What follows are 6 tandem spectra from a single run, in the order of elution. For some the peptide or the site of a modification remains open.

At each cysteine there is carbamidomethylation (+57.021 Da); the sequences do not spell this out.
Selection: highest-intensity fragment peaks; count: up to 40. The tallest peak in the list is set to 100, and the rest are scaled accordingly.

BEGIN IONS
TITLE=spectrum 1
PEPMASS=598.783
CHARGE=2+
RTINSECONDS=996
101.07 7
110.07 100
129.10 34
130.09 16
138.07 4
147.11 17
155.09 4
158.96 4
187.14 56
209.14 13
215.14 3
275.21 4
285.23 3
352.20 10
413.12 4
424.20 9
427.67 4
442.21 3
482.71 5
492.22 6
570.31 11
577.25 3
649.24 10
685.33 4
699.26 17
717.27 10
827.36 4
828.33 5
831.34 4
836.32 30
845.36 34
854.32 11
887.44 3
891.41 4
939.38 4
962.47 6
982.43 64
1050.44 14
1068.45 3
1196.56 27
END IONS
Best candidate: TLHCDICKK with a sodium ion in place of a proton (+21.982 Da); the site is not settled, 90%
Measured neutral mass: 1195.551 Da
Labelled peaks: 110.07 -> imm H; 982.43 -> y7; 187.14 -> a2; 845.36 -> y6; 129.10 -> y1-H2O; 1196.56 -> parent; 147.11 -> y1; 130.09 -> y1-NH3; 1050.44 -> b8; 352.20 -> b3; 649.24 -> b5; 482.71 -> y7-H2O 2+; 828.33 -> y6-NH3; 275.21 -> y2; 827.36 -> y6-H2O; 685.33 -> y5; 215.14 -> b2

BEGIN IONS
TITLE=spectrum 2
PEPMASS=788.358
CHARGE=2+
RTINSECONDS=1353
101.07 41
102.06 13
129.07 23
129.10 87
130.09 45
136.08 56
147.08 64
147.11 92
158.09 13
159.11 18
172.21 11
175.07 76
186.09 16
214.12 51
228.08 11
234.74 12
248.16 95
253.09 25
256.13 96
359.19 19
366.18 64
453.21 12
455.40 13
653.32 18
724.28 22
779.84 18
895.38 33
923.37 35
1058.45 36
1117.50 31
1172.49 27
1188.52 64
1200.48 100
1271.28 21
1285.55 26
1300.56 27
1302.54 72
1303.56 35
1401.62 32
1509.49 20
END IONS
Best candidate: SSVNANEAQYNQTK with a sodium ion in place of a proton (+21.982 Da) (unlocalised), 90%
Protein match: TolC family type I secretion outer membrane protein (HMPREF9195_01092, A0AA87TF24) | Measured neutral mass: 1574.701 Da
Labelled peaks: 1200.48 -> b11; 256.13 -> b3-H2O; 248.16 -> y2; 147.11 -> y1; 129.10 -> y1-H2O; 175.07 -> b2; 1302.54 -> y11; 1188.52 -> y10; 147.08 -> a2; 136.08 -> imm Y; 214.12 -> int VN; 130.09 -> y1-NH3; 101.07 -> imm Q; 923.37 -> b9; 895.38 -> a9; 1401.62 -> y12; 1117.50 -> y9; 1172.49 -> a11; 1285.55 -> y11-NH3; 724.28 -> b7; 359.19 -> y3-NH3; 653.32 -> y5; 779.84 -> parent-NH3 2+; 186.09 -> int NA; 158.09 -> int NA-CO

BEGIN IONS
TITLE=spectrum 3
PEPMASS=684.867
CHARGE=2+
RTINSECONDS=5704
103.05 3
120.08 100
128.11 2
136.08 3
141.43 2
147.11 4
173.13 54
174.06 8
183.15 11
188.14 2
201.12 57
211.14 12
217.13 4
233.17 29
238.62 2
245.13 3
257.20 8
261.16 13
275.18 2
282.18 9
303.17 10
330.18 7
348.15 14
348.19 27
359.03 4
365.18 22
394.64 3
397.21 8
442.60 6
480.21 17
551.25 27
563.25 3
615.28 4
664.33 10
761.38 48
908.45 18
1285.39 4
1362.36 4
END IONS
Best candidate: SLFLFPLADW[Dioxidation]K, 90%
Calculated mass: 1367.7125 Da | Intensity explained: 88% | Cleavages seen: 9 of 10 | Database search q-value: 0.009 | Protein match: Uncharacterized protein (HMPREF9195_00473, A0AA87TFP1) | Measured neutral mass: 1367.719 Da
Labelled peaks: 120.08 -> imm F; 201.12 -> b2; 173.13 -> a2; 761.38 -> y6; 233.17 -> int LF-CO; 551.25 -> y4; 348.19 -> b3; 365.18 -> y2; 908.45 -> y7; 480.21 -> y3; 348.15 -> y2-NH3; 261.16 -> int LF; 211.14 -> int PL; 183.15 -> int PL-CO; 664.33 -> y5; 282.18 -> int PLA; 397.21 -> int PLAD; 330.18 -> b3-H2O; 147.11 -> y1; 615.28 -> int PLADW[Dioxidation]; 217.13 -> int FP-CO; 245.13 -> int FP

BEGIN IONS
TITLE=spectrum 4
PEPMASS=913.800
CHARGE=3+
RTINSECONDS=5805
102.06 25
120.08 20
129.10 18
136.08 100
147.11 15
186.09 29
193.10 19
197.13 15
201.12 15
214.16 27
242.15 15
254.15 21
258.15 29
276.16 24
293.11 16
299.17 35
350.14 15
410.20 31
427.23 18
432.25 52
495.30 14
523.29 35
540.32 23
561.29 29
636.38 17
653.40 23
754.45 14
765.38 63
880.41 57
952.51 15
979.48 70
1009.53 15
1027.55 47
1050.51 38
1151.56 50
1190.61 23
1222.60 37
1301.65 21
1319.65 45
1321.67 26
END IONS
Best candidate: QIGQILSSE[Methyl]GYEVVATAVDGFEGVEK, 80%
Measured neutral mass: 2738.378 Da
Labelled peaks: 136.08 -> imm Y; 979.48 -> y9; 765.38 -> y7; 880.41 -> y8; 432.25 -> y4; 1151.56 -> y11; 1027.55 -> b10; 1319.65 -> b12; 1050.51 -> y10; 1222.60 -> y12; 299.17 -> b3; 523.29 -> b5-NH3; 410.20 -> b4-NH3; 258.15 -> y2-H2O; 186.09 -> int GQ; 561.29 -> y5; 214.16 -> a2; 1321.67 -> y13; 102.06 -> imm E; 276.16 -> y2; 540.32 -> b5; 1190.61 -> b11; 653.40 -> b6; 1301.65 -> b12-H2O; 120.08 -> imm F; 427.23 -> b4; 129.10 -> y1-H2O; 636.38 -> b6-NH3; 293.11 -> int YE; 350.14 -> int GYE; 242.15 -> b2; 1009.53 -> b10-H2O; 952.51 -> b9-H2O; 201.12 -> int LS; 147.11 -> y1

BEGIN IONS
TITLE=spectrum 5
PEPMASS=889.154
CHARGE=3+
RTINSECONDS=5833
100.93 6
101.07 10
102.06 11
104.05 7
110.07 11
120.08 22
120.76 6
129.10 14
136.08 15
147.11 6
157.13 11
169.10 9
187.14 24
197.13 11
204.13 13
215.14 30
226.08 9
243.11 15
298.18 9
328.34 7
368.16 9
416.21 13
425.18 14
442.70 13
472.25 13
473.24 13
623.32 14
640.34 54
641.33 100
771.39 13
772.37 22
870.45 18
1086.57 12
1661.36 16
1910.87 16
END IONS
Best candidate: QNAAGLKEQLEALTLTIVMPAGPN[Deamidated]GK, 65% / QNAAGLKEQLEALTLTIVMPAGPNGK at M+1, 25%
Either deamidation, or the instrument picked a heavier isotope.
Protein match: Large ribosomal subunit protein bL9 (rplI, A0AA87NP64) | Measured neutral mass: 2664.440 Da
Labelled peaks, assuming the first: 641.33 -> y7; 772.37 -> y8; 243.11 -> b2; 425.18 -> b5-NH3; 129.10 -> y1-H2O; 473.24 -> y5; 416.21 -> y4; 204.13 -> y2; 102.06 -> imm E; 101.07 -> a1; 226.08 -> b2-NH3; 368.16 -> b4-NH3; 104.05 -> imm M; 147.11 -> y1

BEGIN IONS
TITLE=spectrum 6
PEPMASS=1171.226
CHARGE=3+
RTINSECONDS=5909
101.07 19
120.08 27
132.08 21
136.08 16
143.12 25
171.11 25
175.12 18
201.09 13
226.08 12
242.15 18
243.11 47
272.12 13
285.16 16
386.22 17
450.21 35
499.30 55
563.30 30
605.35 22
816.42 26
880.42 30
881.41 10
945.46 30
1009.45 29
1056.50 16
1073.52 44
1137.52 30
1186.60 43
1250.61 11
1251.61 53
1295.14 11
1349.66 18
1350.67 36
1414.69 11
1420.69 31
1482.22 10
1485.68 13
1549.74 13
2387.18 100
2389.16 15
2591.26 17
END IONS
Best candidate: EAAAEANHELGYLSDEVYKAMVQACKEVAEGK at M+1, 55%
Measured neutral mass: 3510.656 Da (M+1 peak)
Labelled peaks: 1350.67 -> y12 M+1; 1420.69 -> y13; 101.07 -> imm Q; 1349.66 -> y12; 136.08 -> imm Y; 272.12 -> b3; 201.09 -> b2

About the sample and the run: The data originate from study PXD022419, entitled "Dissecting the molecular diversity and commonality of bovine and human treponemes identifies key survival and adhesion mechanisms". Conditions of this sample: organism: Treponema sp. T19; material: cell pellet. Proteins were subjected to digestion with trypsin. Recorded on Q Exactive.